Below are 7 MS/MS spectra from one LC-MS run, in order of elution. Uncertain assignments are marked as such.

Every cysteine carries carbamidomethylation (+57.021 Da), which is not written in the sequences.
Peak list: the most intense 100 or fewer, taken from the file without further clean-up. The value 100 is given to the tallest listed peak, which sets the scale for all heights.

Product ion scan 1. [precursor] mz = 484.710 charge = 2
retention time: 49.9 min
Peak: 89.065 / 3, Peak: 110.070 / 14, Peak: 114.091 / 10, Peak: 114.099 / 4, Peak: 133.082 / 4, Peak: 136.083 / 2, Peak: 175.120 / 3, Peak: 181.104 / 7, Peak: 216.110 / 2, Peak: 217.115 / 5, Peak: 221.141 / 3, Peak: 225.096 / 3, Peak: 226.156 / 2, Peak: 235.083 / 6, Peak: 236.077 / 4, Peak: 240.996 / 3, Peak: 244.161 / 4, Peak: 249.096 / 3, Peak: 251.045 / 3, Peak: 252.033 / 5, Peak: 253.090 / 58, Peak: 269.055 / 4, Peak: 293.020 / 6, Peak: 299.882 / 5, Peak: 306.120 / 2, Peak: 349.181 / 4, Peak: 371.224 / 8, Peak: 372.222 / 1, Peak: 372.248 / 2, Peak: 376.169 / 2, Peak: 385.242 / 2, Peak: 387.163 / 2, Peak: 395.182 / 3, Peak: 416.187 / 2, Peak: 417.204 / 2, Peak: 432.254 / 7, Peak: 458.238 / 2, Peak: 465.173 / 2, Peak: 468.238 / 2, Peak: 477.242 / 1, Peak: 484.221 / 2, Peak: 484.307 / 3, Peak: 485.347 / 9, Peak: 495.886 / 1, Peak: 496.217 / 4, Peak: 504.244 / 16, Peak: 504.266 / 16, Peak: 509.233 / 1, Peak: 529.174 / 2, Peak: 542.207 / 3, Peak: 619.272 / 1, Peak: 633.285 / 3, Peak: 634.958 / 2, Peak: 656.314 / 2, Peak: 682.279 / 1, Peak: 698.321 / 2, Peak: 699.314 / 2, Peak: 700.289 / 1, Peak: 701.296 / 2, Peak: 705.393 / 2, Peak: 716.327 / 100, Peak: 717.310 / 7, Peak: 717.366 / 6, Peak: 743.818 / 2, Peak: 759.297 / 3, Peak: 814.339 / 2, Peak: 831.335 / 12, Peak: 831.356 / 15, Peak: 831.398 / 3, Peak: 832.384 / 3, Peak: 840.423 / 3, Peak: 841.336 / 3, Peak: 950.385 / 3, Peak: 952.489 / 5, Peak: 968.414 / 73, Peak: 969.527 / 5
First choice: HDPDSNQR - 0.98
Fragment assignments:
mz,ion
110.070,H immonium
175.120,y1
225.096,a2
235.083,b2-H2O
253.090,b2
416.187,y7++
465.173,b4
504.244,y4
619.272,y5
698.321,y6-H2O
699.314,y6-NH3
716.327,y6
814.339,y7-NH3
831.356,y7
968.414,precursor

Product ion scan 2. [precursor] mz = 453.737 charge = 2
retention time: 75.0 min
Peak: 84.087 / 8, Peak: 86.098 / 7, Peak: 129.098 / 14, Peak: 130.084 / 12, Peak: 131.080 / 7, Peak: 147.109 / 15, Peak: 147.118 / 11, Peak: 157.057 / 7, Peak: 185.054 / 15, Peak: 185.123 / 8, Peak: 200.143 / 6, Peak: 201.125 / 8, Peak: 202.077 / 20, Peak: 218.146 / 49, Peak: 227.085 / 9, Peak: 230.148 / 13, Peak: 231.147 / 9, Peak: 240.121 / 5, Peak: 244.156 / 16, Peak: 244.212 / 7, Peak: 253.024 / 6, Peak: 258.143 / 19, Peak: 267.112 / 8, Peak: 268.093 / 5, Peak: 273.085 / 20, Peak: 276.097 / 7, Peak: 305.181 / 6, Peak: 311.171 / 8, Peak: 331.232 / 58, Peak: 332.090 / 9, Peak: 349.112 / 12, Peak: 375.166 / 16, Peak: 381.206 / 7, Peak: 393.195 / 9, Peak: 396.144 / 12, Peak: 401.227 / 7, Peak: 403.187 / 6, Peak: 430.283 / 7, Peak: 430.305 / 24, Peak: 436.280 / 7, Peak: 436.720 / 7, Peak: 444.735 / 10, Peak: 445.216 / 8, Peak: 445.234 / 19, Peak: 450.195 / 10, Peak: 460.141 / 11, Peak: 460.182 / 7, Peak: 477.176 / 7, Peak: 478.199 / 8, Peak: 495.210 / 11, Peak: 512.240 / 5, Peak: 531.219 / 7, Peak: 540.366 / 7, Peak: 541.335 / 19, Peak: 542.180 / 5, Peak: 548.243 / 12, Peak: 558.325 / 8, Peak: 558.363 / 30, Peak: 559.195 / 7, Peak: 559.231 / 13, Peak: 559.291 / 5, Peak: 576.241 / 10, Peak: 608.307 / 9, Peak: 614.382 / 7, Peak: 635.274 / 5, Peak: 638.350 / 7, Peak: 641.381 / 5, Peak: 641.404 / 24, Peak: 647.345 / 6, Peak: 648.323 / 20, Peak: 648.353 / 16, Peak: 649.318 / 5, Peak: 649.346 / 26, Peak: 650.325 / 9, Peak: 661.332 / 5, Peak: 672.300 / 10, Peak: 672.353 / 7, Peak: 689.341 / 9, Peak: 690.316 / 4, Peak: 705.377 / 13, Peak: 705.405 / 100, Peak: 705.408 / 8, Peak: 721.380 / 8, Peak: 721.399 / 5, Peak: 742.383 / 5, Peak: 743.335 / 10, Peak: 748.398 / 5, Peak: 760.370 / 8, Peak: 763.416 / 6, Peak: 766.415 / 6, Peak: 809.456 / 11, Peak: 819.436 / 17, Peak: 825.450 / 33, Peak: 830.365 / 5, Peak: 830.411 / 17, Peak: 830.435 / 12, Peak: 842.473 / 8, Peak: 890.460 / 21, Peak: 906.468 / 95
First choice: SNM[+15.9949]QVLAK - 0.99
Fragment assignments:
mz,ion
86.098,L/I immonium
130.084,y1-NH3
185.054,b2-NH3
201.125,y2-NH3
218.146,y2
331.232,y3
332.090,b3-NH3
349.112,b3
430.305,y4
444.735,precursor-H2O++
445.234,precursor-NH3++
460.141,b4-NH3
477.176,b4
541.335,y5-NH3
558.363,y5
576.241,b5
661.332,a6
672.300,b6-NH3
689.341,b6
705.405,y6
743.335,b7-NH3
760.370,b7
819.436,y7
906.468,precursor

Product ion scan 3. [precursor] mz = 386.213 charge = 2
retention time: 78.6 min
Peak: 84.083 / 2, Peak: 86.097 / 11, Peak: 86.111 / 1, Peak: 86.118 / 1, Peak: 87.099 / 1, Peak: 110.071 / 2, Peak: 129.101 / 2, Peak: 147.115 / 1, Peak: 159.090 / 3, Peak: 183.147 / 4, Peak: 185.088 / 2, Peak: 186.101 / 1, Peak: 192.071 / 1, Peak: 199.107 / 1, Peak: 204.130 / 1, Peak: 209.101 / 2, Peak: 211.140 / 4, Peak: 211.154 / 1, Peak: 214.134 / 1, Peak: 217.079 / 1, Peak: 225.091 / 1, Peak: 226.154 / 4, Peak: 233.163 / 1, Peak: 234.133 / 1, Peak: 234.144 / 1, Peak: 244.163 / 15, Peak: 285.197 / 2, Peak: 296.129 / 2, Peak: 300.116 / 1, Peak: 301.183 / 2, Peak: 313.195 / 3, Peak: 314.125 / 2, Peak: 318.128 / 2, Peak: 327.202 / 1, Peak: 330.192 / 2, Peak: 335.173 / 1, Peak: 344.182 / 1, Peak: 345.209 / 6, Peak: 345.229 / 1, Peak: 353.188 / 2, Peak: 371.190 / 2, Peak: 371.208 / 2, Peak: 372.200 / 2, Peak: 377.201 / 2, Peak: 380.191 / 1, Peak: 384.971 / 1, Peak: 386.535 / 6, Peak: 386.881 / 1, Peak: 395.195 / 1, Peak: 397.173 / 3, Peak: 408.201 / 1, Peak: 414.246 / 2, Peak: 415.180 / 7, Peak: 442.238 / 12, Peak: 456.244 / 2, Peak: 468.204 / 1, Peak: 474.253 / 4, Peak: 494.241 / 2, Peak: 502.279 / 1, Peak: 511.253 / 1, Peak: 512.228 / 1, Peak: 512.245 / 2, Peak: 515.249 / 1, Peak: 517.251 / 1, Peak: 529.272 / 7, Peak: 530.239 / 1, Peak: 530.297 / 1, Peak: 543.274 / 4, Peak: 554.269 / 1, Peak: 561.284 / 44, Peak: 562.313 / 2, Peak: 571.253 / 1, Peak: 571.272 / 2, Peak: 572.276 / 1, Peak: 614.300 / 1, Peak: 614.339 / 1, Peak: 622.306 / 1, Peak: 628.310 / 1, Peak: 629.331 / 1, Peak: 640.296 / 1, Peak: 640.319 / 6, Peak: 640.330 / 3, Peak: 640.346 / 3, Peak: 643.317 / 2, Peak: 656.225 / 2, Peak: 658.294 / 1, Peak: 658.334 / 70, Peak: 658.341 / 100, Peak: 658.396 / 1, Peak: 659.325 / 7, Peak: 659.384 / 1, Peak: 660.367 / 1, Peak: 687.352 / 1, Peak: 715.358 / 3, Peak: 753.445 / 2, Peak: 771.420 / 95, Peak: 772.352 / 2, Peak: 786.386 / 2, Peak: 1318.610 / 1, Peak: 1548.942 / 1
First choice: IPSETPK - 0.99
Fragment assignments:
mz,ion
86.097,L/I immonium
87.099,L/I immonium isotope
129.101,y1-H2O
147.115,y1
183.147,a2
211.140,b2
226.154,y2-H2O
244.163,y2
300.116,internal-SET-H2O
318.128,internal-SET
327.202,y3-H2O
345.209,y3
377.201,precursor-H2O++
415.180,internal-PSET
456.244,y4-H2O
474.253,y4
543.274,y5-H2O
561.284,y5
640.330,y6-H2O
658.341,y6
771.420,precursor

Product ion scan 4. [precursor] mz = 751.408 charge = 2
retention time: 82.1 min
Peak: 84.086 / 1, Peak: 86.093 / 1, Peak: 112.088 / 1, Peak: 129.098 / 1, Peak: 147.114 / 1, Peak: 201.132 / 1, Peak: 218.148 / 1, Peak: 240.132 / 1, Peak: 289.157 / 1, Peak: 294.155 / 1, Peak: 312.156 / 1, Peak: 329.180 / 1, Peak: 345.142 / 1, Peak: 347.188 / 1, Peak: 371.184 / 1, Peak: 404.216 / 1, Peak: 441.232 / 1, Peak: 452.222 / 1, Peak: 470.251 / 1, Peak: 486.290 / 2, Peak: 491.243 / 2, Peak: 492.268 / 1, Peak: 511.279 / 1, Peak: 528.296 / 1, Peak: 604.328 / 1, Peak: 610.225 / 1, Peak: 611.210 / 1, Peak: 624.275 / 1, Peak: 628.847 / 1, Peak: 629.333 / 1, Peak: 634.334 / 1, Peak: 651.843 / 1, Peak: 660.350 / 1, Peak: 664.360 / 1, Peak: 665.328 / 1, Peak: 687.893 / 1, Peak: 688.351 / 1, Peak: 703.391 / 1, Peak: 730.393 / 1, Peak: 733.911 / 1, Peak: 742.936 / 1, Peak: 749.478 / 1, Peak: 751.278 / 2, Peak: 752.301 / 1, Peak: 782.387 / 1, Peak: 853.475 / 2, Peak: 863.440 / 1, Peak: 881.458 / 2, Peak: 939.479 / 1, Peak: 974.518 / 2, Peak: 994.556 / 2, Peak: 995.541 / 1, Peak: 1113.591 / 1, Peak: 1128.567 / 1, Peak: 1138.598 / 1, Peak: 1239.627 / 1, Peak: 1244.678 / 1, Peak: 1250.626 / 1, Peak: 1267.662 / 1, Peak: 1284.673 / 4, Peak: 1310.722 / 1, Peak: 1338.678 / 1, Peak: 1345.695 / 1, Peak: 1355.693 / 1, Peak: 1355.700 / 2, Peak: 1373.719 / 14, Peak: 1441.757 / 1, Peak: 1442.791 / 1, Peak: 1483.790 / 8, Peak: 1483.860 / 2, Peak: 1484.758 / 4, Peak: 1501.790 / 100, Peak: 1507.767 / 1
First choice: RTNRPSSVISGEAK - 0.90
Fragment assignments:
mz,ion
86.093,L/I immonium
112.088,R-NH3 immonium
147.114,y1
218.148,y2
329.180,y3-H2O
347.188,y3
404.216,y4
441.232,b8-NH3++
491.243,y5
511.279,b4-NH3
528.296,b4
604.328,y6
634.334,b12-NH3++
664.360,y13-H2O++
703.391,y7
782.387,b7-NH3
881.458,b8-NH3
974.518,y10
994.556,b9-NH3
1113.591,y11-NH3
1138.598,b11-NH3
1244.678,y12
1267.662,b12-NH3
1284.673,b12
1338.678,b13-NH3
1345.695,y13
1355.700,b13

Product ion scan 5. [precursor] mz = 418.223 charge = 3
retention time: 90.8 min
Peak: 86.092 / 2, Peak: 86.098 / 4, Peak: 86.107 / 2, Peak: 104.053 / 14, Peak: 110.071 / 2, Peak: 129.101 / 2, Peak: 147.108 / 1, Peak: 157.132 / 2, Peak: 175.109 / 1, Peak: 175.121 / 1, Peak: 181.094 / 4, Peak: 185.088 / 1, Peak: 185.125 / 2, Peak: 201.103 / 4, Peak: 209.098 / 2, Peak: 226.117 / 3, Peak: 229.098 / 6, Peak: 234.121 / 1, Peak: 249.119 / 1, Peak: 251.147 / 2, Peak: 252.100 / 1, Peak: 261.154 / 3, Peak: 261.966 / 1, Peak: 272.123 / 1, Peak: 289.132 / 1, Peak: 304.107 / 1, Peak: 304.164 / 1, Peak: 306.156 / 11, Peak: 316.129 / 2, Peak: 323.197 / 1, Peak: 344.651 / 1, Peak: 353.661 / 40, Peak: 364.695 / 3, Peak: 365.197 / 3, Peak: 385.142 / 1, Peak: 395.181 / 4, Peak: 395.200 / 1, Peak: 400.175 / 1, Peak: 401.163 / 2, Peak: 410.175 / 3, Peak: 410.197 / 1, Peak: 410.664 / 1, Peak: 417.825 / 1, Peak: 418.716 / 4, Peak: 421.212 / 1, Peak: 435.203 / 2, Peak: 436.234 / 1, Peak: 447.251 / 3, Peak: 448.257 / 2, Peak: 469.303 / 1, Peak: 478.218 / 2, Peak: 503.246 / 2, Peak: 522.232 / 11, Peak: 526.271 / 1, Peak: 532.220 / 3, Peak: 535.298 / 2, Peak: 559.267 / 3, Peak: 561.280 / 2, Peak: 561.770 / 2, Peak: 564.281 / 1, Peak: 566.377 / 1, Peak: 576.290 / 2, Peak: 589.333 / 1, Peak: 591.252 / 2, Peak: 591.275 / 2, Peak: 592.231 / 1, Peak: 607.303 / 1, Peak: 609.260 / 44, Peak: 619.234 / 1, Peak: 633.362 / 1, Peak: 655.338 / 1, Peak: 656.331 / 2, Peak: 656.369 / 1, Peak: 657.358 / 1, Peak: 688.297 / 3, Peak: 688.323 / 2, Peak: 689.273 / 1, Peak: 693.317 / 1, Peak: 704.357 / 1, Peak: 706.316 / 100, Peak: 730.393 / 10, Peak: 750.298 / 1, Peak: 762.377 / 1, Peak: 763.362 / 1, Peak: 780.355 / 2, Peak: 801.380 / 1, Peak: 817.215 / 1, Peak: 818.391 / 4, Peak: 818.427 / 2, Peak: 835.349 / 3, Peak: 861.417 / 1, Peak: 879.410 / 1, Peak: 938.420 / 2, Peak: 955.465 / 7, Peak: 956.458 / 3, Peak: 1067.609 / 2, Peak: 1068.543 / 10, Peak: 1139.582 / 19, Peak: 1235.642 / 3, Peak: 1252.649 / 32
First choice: IALHNQESVNK - 0.99
Fragment assignments:
mz,ion
86.098,L/I immonium
110.071,H immonium
129.101,y1-H2O
157.132,a2
185.125,b2
261.154,y2
395.200,b7-NH3++
447.251,y4
448.257,y4 isotope
559.267,y5-NH3
561.280,y10-H2O++
561.770,y10-NH3++
576.290,y5
704.357,y6
801.380,y7-NH3
818.391,y7
938.420,y8-NH3
955.465,y8
1068.543,y9
1139.582,y10
1252.649,precursor
Probably co-isolated: MPSSEMR, charge 2, m/z 419.18; its peaks: b2 229.098, y2 306.156, b3 316.129, y3 435.203, y4 522.232, y5 609.260, y6 706.316

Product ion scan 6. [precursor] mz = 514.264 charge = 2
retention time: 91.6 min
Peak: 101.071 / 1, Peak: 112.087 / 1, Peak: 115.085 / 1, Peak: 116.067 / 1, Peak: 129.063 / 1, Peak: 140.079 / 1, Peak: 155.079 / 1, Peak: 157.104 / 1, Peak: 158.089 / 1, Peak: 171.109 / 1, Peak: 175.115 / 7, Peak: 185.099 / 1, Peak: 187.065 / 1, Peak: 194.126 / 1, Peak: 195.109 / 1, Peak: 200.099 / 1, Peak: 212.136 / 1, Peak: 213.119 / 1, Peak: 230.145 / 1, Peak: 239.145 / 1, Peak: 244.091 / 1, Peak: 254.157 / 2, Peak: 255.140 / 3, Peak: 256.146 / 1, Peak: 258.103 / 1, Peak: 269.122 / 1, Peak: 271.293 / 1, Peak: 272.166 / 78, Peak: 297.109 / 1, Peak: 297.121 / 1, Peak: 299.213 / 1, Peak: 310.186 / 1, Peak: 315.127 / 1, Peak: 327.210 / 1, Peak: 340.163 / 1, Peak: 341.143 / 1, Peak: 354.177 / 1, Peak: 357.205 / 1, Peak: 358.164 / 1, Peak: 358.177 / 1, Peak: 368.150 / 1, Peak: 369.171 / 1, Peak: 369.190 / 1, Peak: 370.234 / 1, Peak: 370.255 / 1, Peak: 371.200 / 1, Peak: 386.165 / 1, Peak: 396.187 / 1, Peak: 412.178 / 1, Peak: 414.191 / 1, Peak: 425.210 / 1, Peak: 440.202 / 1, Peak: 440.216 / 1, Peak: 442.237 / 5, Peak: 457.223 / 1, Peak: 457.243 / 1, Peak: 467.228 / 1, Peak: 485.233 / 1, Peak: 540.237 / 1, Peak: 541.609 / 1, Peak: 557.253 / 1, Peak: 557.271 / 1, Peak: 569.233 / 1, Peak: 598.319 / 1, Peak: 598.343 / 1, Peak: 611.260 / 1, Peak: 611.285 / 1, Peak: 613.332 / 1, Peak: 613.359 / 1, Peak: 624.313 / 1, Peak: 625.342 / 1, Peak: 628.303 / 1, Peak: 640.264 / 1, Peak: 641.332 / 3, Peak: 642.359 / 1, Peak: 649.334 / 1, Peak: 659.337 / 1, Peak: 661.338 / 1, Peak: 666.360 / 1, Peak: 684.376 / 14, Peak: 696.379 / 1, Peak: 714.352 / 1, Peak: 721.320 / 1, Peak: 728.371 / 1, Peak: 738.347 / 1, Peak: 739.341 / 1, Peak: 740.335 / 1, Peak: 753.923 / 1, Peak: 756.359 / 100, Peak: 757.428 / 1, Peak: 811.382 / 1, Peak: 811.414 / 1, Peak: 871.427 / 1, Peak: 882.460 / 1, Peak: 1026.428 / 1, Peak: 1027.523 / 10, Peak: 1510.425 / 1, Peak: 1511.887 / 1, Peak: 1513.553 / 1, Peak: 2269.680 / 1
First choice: GAADAVRDPR - 0.90
Fragment assignments:
mz,ion
101.071,a2
112.087,R-NH3 immonium
200.099,b3
255.140,y2-NH3
256.146,y2-NH3 isotope
297.121,b4-H2O
315.127,b4
357.205,y6++
368.150,b5-H2O
369.190,y3-H2O
386.165,b5
457.243,a6
467.228,b6-H2O
485.233,b6
624.313,b7-NH3
625.342,y5-NH3
641.332,b7
642.359,y5
696.379,y6-NH3
728.371,a8
738.347,b8-H2O
739.341,b8-NH3
756.359,b8
811.414,y7-NH3
882.460,y8-NH3
1027.523,precursor

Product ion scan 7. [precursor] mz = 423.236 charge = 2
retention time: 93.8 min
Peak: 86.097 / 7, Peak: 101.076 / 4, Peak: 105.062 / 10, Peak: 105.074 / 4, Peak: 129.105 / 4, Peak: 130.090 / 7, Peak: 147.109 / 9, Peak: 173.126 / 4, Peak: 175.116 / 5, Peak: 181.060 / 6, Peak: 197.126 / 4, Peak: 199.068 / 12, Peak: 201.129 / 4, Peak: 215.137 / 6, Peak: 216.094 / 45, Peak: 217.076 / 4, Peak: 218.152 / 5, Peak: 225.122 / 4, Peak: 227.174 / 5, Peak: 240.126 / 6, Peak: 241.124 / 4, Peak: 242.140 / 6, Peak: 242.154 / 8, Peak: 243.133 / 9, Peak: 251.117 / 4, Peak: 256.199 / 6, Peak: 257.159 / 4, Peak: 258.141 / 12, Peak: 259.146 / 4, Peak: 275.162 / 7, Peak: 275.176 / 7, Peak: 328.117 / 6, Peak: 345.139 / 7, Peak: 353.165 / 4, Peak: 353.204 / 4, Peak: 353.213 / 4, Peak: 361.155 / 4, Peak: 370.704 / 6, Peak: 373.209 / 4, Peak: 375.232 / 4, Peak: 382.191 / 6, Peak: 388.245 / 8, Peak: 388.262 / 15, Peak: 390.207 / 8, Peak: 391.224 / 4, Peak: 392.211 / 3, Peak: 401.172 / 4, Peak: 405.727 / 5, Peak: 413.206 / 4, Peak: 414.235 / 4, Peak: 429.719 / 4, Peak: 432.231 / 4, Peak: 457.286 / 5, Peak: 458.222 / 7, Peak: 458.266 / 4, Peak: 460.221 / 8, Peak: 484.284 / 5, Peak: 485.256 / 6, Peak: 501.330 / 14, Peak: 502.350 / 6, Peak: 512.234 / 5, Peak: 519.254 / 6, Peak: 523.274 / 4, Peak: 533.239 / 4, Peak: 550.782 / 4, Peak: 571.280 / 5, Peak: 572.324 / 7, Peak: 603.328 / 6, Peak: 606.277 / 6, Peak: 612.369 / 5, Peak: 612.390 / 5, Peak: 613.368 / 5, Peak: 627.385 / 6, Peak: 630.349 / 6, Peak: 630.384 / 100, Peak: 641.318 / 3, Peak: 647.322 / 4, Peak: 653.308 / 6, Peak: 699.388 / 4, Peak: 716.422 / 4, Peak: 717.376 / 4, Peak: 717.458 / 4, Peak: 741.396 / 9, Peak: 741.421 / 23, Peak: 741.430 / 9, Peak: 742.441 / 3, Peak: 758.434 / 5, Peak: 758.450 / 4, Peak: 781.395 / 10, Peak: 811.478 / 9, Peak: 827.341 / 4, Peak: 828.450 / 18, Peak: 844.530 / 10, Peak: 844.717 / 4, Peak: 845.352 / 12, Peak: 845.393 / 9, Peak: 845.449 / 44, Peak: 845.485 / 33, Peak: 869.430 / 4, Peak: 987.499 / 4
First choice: SQELIQK - 0.65; alternatively SQEILQK - 0.35
Fragment assignments for the first candidate:
mz,ion
86.097,L/I immonium
147.109,y1
199.068,b2-NH3
216.094,b2
257.159,y2-H2O
258.141,y2-NH3
259.146,y2-NH3 isotope
275.176,y2
328.117,b3-NH3
345.139,b3
388.262,y3
414.235,precursor-H2O++
458.222,b4
501.330,y4
612.369,y5-H2O
630.384,y5
741.421,y6-NH3
758.434,y6

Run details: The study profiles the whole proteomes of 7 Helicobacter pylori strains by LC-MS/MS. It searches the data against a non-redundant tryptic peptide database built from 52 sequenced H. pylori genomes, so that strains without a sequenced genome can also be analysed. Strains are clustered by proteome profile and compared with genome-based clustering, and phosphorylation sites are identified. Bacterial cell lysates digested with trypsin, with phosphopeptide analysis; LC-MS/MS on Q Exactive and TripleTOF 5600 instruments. Experimental condition: organism: Helicobacter pylori. Protein digestion was performed with trypsin.